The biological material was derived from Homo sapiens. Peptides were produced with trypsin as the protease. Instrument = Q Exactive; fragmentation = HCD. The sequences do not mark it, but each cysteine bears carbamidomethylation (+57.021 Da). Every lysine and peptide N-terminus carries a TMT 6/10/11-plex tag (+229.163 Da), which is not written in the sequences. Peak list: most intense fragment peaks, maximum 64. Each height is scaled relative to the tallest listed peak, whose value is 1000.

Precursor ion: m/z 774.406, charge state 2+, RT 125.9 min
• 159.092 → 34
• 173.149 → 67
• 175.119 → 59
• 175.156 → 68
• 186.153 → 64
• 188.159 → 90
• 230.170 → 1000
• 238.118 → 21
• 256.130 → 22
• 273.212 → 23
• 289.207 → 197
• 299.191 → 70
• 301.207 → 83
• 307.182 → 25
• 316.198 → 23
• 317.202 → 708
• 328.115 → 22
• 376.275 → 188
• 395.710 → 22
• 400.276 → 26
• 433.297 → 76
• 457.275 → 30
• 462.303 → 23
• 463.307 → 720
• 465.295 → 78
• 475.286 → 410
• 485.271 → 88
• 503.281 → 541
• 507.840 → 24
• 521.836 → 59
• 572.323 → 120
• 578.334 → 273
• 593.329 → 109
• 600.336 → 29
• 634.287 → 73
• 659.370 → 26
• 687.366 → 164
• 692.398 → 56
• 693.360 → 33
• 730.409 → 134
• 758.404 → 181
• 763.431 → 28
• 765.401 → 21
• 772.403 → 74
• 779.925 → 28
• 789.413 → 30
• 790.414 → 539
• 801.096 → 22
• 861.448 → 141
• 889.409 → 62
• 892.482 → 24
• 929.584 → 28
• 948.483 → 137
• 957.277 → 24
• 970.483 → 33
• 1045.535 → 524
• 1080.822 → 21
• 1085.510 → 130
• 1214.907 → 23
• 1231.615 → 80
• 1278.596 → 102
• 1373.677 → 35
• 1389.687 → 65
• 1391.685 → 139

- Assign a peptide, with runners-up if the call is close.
  SWPSAPDDSK
Posterior probability: 0.99
Also possible: none found

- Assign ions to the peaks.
  376.275,y1
463.307,y2
578.334,y3
693.360,y4
790.414,y5
395.710,y5²⁺
861.448,y6
948.483,y7
1045.535,y8
1231.615,y9
317.202,b1
503.281,b2
600.336,b3
687.366,b4
758.404,b5
970.483,b7
1085.510,b8
772.403,y5-H2O
485.271,b2-H2O
289.207,a1
475.286,a2
659.370,a4
730.409,a5
765.401,p-H2O²⁺
238.118,int PSA-H2O
256.130,int PSA
328.115,int PDD
159.092,Imm-W
230.170,cleaved tag

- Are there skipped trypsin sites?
  Count: 0.

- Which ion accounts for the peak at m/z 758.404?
  What appears at m/z 758.404 is b5, namely the first 5 residues (SWPSA), charge 1+.